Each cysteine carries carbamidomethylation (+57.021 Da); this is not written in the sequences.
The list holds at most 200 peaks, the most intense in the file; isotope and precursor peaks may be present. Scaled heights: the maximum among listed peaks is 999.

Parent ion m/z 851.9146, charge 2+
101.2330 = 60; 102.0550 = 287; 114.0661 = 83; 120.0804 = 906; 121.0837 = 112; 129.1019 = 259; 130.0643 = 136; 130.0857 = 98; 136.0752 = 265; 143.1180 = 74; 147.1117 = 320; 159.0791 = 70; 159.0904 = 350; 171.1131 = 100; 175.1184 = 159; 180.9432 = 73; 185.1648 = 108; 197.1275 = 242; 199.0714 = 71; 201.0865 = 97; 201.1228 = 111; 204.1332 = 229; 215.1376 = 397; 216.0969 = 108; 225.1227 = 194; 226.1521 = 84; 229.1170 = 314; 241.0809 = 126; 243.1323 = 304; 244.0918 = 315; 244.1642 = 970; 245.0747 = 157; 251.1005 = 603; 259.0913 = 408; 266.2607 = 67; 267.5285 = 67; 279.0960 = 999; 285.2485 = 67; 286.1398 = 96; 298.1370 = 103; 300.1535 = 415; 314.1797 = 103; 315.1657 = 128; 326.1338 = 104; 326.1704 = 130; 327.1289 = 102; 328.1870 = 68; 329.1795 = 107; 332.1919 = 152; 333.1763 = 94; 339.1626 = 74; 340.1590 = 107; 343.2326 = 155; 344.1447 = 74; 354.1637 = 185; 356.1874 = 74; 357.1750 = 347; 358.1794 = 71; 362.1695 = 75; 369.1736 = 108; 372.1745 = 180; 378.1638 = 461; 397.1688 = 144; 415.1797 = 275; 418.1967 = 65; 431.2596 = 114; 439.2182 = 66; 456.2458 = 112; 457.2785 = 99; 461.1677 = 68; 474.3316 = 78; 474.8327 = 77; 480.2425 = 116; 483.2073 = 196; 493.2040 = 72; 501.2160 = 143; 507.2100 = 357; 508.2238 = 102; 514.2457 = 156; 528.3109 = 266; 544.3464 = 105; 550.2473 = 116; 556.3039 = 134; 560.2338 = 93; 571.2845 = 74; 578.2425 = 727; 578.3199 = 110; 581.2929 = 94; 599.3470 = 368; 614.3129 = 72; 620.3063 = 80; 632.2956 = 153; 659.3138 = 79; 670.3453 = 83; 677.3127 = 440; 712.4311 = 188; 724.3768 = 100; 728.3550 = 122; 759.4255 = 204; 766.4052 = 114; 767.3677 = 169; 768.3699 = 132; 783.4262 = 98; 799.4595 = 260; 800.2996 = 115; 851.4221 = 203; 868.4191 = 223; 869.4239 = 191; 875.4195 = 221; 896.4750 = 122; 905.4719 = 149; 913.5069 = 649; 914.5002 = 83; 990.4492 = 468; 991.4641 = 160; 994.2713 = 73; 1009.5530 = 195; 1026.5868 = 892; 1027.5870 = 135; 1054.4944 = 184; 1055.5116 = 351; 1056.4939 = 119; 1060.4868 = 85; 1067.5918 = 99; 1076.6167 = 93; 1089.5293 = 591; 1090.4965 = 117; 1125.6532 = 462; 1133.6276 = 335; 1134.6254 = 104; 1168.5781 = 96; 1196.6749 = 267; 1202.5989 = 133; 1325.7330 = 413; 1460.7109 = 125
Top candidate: ELEEIVDFFTFGEK [98%]
Mods: none; Monoisotopic mass: 1701.8138 Da; Bonds covered: 11 of 13; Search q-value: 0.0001; From protein: AAA+ ATPase domain-containing protein (AXG93_3559s1040, A0A176WL01); Residues: 533-546; Observed mass: 1701.815 Da; Order not fixed by the main ion series: E1-L2, G12-E13
What each peak is: 147.1117 is y1 +K, 333.1763 is y3 +GE, 480.2425 is y4 +F, 581.2929 is y5 +T, 728.3550 is y6 +F, 875.4195 is y7 +F, 990.4492 is y8 +D, 1089.5293 is y9 +V, 1202.5989 is y10 +I, 243.1323 is b2 +EL, 372.1745 is b3 +E, 501.2160 is b4 +E, 129.1019 is y1-18, 130.0857 is y1-17, 315.1657 is y3-18, 225.1227 is b2-18, 354.1637 is b3-18, 483.2073 is b4-18, 102.0550 is a1, 215.1376 is a2, 328.1870 is IVD internal, 362.1695 is VDF internal, 120.0804 is imm(F), 121.0837 is imm(F) isotope
Looks chimeric with: DYVEAVLNSLAANVPK, charge 2, m/z 851.96; its peaks: 244.1642 is y2, 279.0960 is b2, 343.2326 is y3, 378.1638 is b3, 528.3109 is y5, 578.2425 is b5, 599.3470 is y6, 677.3127 is b6, 712.4311 is y7, 799.4595 is y8, 913.5069 is y9, 991.4641 is b9, 1026.5868 is y10, 1125.6532 is y11, 1325.7330 is y13

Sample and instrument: The sample material stems from Marchantia polymorpha. Peptides were produced with trypsin as the protease. Instrument = Q Exactive Plus; fragmentation = HCD.